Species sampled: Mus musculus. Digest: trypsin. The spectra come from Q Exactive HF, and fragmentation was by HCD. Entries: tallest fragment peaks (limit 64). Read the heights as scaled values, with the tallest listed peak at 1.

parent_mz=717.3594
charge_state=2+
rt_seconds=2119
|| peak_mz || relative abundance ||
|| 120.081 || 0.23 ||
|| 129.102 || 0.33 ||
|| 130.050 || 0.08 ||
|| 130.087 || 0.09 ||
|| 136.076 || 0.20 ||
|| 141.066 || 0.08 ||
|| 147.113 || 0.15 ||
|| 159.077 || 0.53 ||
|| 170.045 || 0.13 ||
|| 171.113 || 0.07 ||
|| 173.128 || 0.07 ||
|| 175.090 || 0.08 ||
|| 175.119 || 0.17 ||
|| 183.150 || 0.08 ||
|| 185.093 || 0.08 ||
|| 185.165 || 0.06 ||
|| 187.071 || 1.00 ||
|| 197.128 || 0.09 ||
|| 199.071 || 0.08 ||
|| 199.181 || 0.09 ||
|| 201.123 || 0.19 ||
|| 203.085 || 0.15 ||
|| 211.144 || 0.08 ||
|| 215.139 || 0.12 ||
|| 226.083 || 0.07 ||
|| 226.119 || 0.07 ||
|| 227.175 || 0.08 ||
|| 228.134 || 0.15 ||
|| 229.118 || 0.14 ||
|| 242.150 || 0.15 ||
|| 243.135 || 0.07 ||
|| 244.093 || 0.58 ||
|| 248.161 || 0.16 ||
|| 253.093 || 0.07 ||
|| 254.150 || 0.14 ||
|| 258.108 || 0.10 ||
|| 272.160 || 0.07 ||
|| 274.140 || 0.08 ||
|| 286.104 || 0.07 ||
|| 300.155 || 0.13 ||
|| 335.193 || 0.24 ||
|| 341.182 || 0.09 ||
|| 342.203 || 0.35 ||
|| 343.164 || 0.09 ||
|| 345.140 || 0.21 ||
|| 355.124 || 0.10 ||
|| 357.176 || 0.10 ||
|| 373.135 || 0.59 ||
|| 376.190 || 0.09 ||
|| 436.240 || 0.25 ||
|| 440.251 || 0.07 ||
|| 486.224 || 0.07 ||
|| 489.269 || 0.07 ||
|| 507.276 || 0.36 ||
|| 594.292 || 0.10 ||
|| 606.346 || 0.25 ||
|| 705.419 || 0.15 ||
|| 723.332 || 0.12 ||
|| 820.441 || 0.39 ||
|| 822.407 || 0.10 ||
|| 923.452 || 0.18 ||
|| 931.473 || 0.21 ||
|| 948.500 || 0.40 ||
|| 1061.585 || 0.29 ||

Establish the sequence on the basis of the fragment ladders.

The precursor ion (m/z 717.3594, charge 2+) has a neutral mass of 1432.704 Da.

Starting from water plus a proton (19.018), the y series reads from the C-terminus:
y1 147.113: +128.095 = K
y2 248.161: +101.048 = T
y3 335.193: +87.032 = S
y4 436.240: +101.047 = T
y5 507.276: +71.036 = A
y6 606.346: +99.070 = V
y7 705.419: +99.073 = V
y8 820.441: +115.022 = D
y9 948.500: +128.059 = Q
y10 1061.585: +113.085 = L/I
Going from the last y ion to the whole peptide (MH+): 372.13 = an unread stretch

In the b series, reading runs from the N-terminus and begins at a proton (1.007):
b 187.071: +186.064 = a gap (could be W, or A + D, or E + G, in either order)
b 244.093: +57.022 = G
b 373.135: +129.042 = E
b 486.224: +113.089 = L/I

Sequence with mass gaps: <186.064>GELQDVVATSTK. L stands for leucine or isoleucine, which have the same mass.

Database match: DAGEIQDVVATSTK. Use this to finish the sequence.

The gap of 186.064 is DA, calculated 186.064.
The peptide's calculated mass is 1432.705 Da.

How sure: secure
Labelled peaks: 129.102 [y1-18], 130.087 [y1-17], 147.113 [y1], 159.077 [a2], 171.113 [int. VA], 187.071 [b2], 215.139 [int. EI-28], 226.083 [b3-18], 242.150 [int. IQ], 243.135 [int. EI], 244.093 [b3], 248.161 [y2], 254.150 [int. VAT-18], 258.108 [int. AGE], 272.160 [int. VAT], 300.155 [int. GEI], 335.193 [y3], 343.164 [int. QDV], 345.140 [a4], 355.124 [b4-18], 357.176 [int. IQD], 373.135 [b4], 436.240 [y4], 486.224 [b5], 489.269 [y5-18], 507.276 [y5], 606.346 [y6], 705.419 [y7], 820.441 [y8], 931.473 [y9-17], 948.500 [y9], 1061.585 [y10]